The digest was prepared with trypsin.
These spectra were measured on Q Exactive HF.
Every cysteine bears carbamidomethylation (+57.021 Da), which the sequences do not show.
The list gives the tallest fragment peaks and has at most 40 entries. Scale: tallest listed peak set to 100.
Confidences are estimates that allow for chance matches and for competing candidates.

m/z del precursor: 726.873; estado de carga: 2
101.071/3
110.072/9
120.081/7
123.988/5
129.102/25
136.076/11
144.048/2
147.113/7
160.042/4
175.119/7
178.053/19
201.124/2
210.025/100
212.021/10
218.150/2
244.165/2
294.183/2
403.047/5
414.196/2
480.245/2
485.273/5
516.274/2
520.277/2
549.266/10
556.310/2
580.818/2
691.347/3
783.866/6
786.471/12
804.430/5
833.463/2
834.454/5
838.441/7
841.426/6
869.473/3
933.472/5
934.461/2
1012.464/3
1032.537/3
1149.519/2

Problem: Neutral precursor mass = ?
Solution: 1451.731 Da, from (m/z − 1.00728) × 2.

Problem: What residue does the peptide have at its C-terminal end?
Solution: Lysine, i.e. K.

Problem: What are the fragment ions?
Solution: {"147.113": "y1 +K", "549.266": "y5", "691.347": "y7 +AA", "804.430": "y8 +L", "933.472": "y9 +E", "1032.537": "y10 +V", "580.818": "y11(2+) +K", "520.277": "b4", "129.102": "y1-H2O", "485.273": "y5-CH4SO", "556.310": "y6-CH4SO", "869.473": "y9-CH4SO", "136.076": "imm Y"}

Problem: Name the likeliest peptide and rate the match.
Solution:
#1 EYKVELAAPGM(+15.99)TK - high

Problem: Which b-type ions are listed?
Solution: b4.

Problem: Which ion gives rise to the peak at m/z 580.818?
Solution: That's y11(2+) at m/z 580.818, in other words the last 11 residues (KVELAAPGMTK), charge 2+.

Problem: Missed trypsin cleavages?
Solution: missed=1; after K3.

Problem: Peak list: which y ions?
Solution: y1, y5, y7, y8, y9, y10 and y11.